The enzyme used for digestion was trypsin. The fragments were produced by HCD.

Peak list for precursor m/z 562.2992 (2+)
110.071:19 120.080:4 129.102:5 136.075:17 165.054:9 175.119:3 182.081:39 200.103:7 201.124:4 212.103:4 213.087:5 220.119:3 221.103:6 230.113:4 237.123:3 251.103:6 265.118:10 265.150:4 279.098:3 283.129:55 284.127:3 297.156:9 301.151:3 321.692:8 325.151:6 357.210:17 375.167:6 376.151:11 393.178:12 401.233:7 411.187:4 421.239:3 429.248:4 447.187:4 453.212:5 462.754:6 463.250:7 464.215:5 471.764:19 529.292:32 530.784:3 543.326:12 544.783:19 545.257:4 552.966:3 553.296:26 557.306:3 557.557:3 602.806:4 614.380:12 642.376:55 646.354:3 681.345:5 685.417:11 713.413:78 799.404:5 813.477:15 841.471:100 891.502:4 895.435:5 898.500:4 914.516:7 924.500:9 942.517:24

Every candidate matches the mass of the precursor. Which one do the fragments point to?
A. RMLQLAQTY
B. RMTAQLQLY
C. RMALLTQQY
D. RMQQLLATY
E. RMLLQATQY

A
Ion matches (b and y): 14 for A, 3 for B, 3 for C, 6 for D and 9 for E.

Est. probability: 99%
Peaks accounted for: 136.08 [immonium Y], 182.08 [y1], 200.10 [int AQ], 212.10 [int QT-H2O], 230.11 [int QT], 265.12 [y2-H2O], 265.15 [b4++], 283.13 [y2], 301.15 [int AQT], 321.69 [b5++], 357.21 [b6++], 393.18 [y3-H2O], 401.23 [b3], 411.19 [y3], 421.24 [b7++], 462.75 [b8-H2O++], 463.25 [b8-NH3++], 464.22 [y4-H2O], 471.76 [b8++], 529.29 [b4], 553.30 [prec-H2O++], 614.38 [a5], 642.38 [b5], 685.42 [a6], 713.41 [b6], 813.48 [a7], 841.47 [b7], 942.52 [b8]